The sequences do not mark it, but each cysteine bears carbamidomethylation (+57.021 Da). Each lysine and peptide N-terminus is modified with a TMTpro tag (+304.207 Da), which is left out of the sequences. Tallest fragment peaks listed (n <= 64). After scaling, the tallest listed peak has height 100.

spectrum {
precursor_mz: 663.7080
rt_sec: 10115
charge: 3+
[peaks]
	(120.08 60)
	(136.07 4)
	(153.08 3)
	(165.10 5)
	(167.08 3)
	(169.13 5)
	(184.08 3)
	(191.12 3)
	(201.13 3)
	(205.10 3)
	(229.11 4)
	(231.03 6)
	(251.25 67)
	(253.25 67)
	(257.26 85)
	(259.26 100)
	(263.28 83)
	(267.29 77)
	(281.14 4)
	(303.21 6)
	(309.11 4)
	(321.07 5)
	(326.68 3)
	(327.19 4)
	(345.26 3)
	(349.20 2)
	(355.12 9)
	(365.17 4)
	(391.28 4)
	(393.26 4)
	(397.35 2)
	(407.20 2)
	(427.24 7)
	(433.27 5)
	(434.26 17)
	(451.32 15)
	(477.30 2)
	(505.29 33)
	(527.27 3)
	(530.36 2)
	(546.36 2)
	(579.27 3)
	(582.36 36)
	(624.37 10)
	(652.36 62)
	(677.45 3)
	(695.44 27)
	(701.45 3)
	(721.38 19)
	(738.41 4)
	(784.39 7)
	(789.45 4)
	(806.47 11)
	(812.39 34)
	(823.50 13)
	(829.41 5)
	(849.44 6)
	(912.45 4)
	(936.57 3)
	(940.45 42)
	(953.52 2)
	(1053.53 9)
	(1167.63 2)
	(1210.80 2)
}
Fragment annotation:
120.08	imm F
434.26	b1
451.32	y1
505.29	b2
582.36	y2
624.37	a3
652.36	b3
695.44	y3
784.39	a4
806.47	y4-NH3
812.39	b4
823.50	y4
912.45	a5
936.57	y5
940.45	b5
1053.53	b6
Proposed peptides: {"EAFCQLLQLMK": "secure"}
Calculated monoisotopic mass: 1988.1084 Da | Error: -3.1 ppm | Explained intensity: 37% | Bond coverage: 10 of 10 | Precursor neutral mass: 1988.102 Da

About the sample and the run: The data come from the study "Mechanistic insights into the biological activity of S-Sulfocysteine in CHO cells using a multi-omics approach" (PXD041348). The sample derives from Cricetulus griseus. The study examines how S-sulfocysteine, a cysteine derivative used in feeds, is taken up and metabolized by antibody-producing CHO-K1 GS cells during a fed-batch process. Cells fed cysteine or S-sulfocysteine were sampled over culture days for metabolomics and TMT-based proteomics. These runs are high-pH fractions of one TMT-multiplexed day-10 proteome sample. Sample details: run type: fraction series; strain: CHO-K1 GS; material: cells; extract: tryptic peptides, high pH reversed-phase fraction; fraction: fraction 4. Peptides were generated by digestion with trypsin. The experiment used timsTOF Pro as its mass spectrometer.